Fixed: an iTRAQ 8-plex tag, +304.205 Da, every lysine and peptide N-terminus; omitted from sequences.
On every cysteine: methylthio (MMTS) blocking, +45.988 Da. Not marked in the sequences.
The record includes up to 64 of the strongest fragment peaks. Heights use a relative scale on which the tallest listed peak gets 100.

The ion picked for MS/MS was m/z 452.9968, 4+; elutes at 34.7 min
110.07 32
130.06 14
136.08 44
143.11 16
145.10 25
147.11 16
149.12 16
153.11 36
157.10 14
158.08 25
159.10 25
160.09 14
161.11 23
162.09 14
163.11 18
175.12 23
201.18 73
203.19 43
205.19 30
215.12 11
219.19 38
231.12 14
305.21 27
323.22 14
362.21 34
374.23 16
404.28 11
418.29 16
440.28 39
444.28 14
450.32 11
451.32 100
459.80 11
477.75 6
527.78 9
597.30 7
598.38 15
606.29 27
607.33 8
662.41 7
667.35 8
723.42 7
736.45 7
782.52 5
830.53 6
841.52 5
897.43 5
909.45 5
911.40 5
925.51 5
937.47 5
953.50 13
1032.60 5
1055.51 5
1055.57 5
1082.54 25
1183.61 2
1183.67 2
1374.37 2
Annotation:
451.32	y1
362.21	b3++
305.21	whole tag
606.29	b7++
1082.54	b6
598.38	y2
953.50	b5
597.30	b7-H2O++
723.42	b3
925.51	a5
Leading candidate: RFDTEEEFK, 99%
Mods: only the fixed ones; Precursor error: +0.8 ppm; Intensity explained: 25%; From protein: Arginine--tRNA ligase, cytoplasmic (RARS1, P54136); Protein positions: 279-287; Observed mass: 1807.958 Da

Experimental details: The sample was obtained from Homo sapiens. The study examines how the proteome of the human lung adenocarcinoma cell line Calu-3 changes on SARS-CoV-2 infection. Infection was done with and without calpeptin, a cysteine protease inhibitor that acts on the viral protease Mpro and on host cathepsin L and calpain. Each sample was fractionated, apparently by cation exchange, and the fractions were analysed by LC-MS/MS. Recorded for this sample: strain: Calu-3; material: cells. The proteins had been digested by trypsin. Spectrometer: TripleTOF 5600.